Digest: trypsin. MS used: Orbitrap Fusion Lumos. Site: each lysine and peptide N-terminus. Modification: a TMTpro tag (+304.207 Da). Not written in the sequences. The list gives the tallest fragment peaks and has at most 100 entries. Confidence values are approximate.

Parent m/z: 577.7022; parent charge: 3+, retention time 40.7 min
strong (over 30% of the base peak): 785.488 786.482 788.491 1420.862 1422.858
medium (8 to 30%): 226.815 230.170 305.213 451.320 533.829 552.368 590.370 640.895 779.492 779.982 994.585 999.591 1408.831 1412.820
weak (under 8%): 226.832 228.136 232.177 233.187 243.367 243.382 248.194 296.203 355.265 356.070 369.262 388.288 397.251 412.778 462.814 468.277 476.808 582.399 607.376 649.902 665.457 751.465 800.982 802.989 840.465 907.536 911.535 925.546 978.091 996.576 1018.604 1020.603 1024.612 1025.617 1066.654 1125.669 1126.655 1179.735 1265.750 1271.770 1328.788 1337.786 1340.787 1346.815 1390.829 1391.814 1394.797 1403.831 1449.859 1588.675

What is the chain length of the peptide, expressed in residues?
Residues: 7.

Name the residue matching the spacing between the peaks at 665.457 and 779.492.
Observed difference: 114.035. Matching residue: asparagine (N). Residue mass: 114.043.

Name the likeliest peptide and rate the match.
1) KSQNITK - confident, 99%

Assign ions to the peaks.
305.213: intact tag
369.262: b(1)^2+
412.778: b(2)^2+
451.320: y(1)
476.808: b(3)^2+
533.829: b(4)^2+
552.368: y(2)
590.370: b(5)^2+
640.895: b(6)^2+
665.457: y(3)
779.492: y(4)
994.585: y(6)
1066.654: b(4)
1179.735: b(5)

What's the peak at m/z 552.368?
The peak at m/z 552.368 belongs to y(2), i.e. the last 2 residues (TK), charge 1+.

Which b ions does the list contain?
b1, b2, b3, b4, b5 and b6.